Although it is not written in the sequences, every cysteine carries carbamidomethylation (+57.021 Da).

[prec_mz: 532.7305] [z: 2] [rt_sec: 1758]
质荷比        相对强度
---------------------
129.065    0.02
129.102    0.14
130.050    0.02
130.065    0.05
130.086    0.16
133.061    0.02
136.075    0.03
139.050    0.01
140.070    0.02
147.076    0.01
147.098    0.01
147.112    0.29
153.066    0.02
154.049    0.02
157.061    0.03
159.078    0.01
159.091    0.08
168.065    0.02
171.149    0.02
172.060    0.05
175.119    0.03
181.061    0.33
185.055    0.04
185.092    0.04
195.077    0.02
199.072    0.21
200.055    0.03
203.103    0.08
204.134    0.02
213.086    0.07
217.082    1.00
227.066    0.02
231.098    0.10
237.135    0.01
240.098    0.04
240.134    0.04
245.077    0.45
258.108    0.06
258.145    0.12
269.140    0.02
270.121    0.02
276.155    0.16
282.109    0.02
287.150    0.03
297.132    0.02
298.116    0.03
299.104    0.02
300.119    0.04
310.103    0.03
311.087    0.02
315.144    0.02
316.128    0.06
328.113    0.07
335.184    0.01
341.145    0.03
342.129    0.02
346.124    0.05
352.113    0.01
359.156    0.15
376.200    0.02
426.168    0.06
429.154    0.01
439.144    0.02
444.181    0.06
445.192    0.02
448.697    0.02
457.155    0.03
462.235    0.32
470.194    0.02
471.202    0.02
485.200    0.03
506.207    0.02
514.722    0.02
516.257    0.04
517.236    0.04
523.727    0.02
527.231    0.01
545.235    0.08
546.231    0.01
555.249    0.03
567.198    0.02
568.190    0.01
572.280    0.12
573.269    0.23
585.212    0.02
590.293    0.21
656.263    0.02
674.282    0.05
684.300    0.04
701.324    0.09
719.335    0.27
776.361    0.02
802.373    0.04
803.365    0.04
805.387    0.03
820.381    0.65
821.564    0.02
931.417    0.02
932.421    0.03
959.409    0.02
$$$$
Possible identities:
#1 DETEQWEK: 99%
Mods: none
Molecular formula: C45H65N11O19
Theoretical neutral mass: 1063.4458 Da
Mass error: +0.6 ppm
Explained intensity: 72%
Taxon: Homo sapiens
Precursor neutral mass: 1063.446 Da
Cleavage: one end was not made by the enzyme
Fragment annotation: 217.082 a2; 820.381 y6; 245.077 b2; 462.235 y3; 147.112 y1; 719.335 y5; 573.269 y4-NH3; 590.293 y4; 130.086 y1-NH3; 276.155 y2; 359.156 internal TEQ; 129.102 y1-H2O; 572.280 y4-H2O; 258.145 y2-H2O; 231.098 internal ET; 701.324 y5-H2O; 203.103 internal ET-CO; 159.091 imm(W); 545.235 internal TEQW; 328.113 b3-H2O; 213.086 internal ET-H2O; 258.108 internal EQ; 316.128 internal WE; 346.124 b3; 240.098 internal EQ-H2O; 802.373 y6-H2O; 341.145 internal TEQ-H2O; 298.116 internal WE-H2O; 287.150 internal QW-CO; 457.155 b4-H2O; 932.421 y7-H2O isotope; 523.727 prec-H2O²⁺; 931.417 y7-H2O; 227.066 b2-H2O; 315.144 internal QW; 585.212 b5-H2O

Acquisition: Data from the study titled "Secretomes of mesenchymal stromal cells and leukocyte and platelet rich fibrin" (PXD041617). Material from Homo sapiens was analysed. Cleaved with trypsin. Instrument: LTQ Orbitrap Elite; fragmentation: HCD.